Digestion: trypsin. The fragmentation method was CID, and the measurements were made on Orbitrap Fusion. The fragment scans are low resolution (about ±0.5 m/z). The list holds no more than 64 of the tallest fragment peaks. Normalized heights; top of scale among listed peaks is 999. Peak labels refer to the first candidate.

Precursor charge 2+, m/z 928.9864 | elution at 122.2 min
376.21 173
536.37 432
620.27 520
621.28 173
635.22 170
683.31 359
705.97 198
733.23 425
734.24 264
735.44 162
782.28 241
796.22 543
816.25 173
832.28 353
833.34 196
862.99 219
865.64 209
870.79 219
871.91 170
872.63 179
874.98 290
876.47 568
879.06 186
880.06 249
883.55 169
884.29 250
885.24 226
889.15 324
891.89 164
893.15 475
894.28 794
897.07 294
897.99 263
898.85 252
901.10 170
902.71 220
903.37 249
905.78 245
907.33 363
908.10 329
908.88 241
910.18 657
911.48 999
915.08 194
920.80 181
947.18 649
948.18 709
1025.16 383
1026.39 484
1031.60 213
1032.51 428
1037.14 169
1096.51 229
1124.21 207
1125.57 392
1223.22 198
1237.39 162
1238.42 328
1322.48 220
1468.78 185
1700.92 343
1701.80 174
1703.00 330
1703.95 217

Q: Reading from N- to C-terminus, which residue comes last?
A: Lysine, symbol K.

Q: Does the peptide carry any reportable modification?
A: Yes. To be listed: a TMT 6/10/11-plex tag on the N-terminus, carbamidomethylation on C1, carbamidomethylation on C10 and a TMT 6/10/11-plex tag on K11.

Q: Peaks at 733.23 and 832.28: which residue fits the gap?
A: A gap of 99.05 fits valine (V), residue mass 99.07.

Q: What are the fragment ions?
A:
ion	m/z
y1	376.21
y2	536.37
b3	620.27
b3 13C	621.28
y3	635.22
b4	733.23
b4 13C	734.24
y4	782.28
b5	832.28
b5 13C	833.34
y5	910.18
b6	947.18
y6	1025.16
y7	1124.21
y8	1237.39

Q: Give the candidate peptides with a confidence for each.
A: (tmt)-C(cam)TEIVDQFVC(cam)K(tmt)
ID confidence: high
Competing matches: none found

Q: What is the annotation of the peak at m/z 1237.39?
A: The ion y8 gives the peak at m/z 1237.39; it corresponds to the last 8 residues (IVDQFVCK), charge 1+.